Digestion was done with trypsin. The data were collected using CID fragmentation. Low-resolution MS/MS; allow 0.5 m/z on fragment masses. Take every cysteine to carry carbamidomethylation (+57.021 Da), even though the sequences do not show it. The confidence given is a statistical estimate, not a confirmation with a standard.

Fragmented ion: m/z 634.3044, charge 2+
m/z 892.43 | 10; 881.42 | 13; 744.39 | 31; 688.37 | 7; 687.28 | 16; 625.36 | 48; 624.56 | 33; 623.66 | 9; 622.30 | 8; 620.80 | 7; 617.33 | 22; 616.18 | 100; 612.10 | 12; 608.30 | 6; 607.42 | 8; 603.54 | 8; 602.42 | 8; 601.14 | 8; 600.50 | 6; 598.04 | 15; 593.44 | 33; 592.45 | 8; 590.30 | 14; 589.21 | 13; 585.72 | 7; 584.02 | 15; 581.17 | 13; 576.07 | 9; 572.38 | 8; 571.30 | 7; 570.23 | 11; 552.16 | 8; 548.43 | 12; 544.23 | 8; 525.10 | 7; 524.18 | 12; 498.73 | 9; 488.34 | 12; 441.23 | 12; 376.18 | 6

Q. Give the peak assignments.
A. 376.18 (y3 +NSR); 590.30 (y5 +VD); 687.28 (y6 +P); 744.39 (y7 +G); 881.42 (y8 +H); 441.23 (y8++); 498.73 (y9++ +D); 548.43 (y10++ +V); 584.02 (y11++ +A); 524.18 (b5); 581.17 (b6 +G); 892.43 (b9 +PVD); 625.36 (parent-H2O++); 688.37 (y6 iso1)

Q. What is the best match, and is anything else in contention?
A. TAVDHGPVDNSR
Posterior probability: 99%

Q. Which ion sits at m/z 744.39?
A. The peak at m/z 744.39 is assigned to y7, which represents the last 7 residues (GPVDNSR), charge 1+.

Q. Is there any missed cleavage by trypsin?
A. No site was missed.

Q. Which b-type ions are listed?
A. b5, b6 and b9.

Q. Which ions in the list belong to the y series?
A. y3, y5, y6, y7, y8, y9, y10 and y11.